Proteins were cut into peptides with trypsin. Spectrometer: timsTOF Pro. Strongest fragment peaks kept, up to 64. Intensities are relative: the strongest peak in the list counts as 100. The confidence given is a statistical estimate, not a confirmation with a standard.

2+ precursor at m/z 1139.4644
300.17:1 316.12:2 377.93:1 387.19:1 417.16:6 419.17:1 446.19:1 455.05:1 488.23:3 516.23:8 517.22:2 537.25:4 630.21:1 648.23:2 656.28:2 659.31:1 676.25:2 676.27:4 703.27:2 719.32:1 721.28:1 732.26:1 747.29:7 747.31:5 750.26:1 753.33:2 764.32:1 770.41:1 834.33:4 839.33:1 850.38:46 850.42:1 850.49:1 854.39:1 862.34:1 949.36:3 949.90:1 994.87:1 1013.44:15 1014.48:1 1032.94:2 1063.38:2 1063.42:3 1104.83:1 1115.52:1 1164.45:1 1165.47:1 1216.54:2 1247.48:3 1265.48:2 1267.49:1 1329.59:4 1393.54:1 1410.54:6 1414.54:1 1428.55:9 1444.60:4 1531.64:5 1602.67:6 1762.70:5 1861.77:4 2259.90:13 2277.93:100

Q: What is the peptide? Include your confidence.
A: {"TDEAVC(cam)ASDNTTYPSEC(cam)VMK": "firm"}

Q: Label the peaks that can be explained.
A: {"y4": 537.25, "y6": 753.33, "y7": 850.38, "y8": 1013.44, "y11": 1329.59, "y12": 1444.60, "y13": 1531.64, "y14": 1602.67, "y15": 1762.70, "y16": 1861.77, "b4": 417.16, "b5": 516.23, "b6": 676.25, "b7": 747.29, "b8": 834.33, "b9": 949.36, "b10": 1063.42, "b11": 1164.45, "b12": 1265.48, "b13": 1428.55, "y11-H2O^2+": 656.28, "b12-H2O": 1247.48, "b13-H2O": 1410.54, "a5": 488.23, "parent": 2277.93}

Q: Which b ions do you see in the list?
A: b4, b5, b6, b7, b8, b9, b10, b11, b12 and b13.